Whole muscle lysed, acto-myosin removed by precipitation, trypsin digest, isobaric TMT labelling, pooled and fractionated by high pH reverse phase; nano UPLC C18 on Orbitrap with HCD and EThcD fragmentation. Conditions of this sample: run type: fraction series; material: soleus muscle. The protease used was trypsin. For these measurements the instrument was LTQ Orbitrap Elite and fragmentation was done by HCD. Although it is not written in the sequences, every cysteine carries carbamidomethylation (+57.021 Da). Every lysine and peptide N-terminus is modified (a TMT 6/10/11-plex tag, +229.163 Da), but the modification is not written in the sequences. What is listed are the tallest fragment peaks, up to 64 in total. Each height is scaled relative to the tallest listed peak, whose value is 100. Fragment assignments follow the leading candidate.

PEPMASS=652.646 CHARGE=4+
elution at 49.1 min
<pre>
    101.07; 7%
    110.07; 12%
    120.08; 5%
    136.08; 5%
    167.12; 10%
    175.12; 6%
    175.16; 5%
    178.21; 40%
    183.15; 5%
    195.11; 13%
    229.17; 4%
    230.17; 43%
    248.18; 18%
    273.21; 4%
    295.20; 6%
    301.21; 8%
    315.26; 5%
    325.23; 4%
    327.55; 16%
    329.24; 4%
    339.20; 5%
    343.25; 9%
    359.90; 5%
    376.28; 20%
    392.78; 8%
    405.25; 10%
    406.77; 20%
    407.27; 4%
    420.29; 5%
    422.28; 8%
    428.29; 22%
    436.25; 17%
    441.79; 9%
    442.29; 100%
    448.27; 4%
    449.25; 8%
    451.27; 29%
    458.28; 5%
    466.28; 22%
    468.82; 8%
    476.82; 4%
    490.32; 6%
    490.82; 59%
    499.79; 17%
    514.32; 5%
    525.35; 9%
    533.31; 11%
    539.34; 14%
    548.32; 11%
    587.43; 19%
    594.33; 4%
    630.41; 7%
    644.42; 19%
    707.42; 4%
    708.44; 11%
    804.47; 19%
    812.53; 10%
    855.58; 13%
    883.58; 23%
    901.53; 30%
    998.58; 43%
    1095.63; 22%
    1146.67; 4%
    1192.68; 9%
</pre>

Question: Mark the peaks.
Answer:
* 175.12 = y1
* 466.28 = y4
* 594.33 = y5
* 707.42 = y6
* 804.47 = y7
* 901.53 = y8
* 451.27 = y8++
* 998.58 = y9
* 499.79 = y9++
* 1095.63 = y10
* 548.32 = y10++
* 1192.68 = y11
* 587.43 = b1
* 812.53 = b3
* 406.77 = b3++
* 883.58 = b4
* 442.29 = b4++
* 490.82 = b5++
* 539.34 = b6++
* 644.42 = b8++
* 708.44 = b9++
* 449.25 = y4-NH3
* 855.58 = a4
* 167.12 = PP-CO internal
* 195.11 = PP internal
* 339.20 = PLQ internal
* 405.25 = PPPL internal
* 436.25 = PPLQ internal
* 533.31 = PPPLQ internal
* 101.07 = imm. Q
* 230.17 = tag ion

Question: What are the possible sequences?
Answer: KPQAPPPLQPPPPPLQPPPR (prob. 0.99)